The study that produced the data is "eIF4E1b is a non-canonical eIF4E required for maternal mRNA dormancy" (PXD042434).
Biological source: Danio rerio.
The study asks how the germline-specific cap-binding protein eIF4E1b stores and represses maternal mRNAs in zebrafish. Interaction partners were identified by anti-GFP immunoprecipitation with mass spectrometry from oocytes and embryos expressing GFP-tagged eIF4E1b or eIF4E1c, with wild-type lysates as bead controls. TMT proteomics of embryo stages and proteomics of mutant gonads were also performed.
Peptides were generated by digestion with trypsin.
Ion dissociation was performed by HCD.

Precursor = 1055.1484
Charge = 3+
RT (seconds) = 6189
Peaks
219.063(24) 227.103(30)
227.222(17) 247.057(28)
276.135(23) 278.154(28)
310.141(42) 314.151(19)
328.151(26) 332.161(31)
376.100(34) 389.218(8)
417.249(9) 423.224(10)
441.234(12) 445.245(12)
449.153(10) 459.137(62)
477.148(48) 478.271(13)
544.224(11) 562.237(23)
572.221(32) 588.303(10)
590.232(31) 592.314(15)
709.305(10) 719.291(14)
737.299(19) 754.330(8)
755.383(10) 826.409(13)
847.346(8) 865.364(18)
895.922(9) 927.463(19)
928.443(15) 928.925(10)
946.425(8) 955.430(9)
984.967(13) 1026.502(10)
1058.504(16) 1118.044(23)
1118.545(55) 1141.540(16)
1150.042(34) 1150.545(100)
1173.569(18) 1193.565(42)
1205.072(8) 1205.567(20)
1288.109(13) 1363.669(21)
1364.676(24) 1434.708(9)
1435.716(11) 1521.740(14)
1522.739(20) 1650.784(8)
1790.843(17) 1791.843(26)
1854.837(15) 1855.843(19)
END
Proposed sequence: C[+45.9877]PETLFQPSFIGM[+15.9949]ESAGIHETAYNSIMK 0.90
Peak labels: a2 (219.063), internal PE (227.103), b2 (247.057), internal FQ (276.135), y2 (278.154), internal PET-H2O (310.141), internal PSF-H2O (314.151), internal PET (328.151), internal PSF (332.161), b3 (376.100), internal LFQ (389.218), internal PETL (441.234), internal PSFI (445.245), a4 (449.153), b4-H2O (459.137), b4 (477.148), y4 (478.271), a5 (562.237), b5-H2O (572.221), internal PETLF (588.303), b5 (590.232), y5 (592.314), a6 (709.305), b6-H2O (719.291), b6 (737.299), y6 (755.383), y7 (826.409), b7-H2O (847.346), b7 (865.364), y8 (927.463), y21-CH4SO²⁺ (1118.044), y21-CH4SO²⁺ iso1 (1118.545), y21-NH3²⁺ (1141.540), y21²⁺ (1150.042), y10 (1193.565), y22-H2O²⁺ (1205.072), y22-NH3²⁺ (1205.567), y12 (1363.669), y12 iso1 (1364.676), y13 (1434.708), y13 iso1 (1435.716), y14 (1521.740), y14 iso1 (1522.739), y15 (1650.784), y17-CH4SO (1790.843), y17-CH4SO iso1 (1791.843), y17 (1854.837), y17 iso1 (1855.843)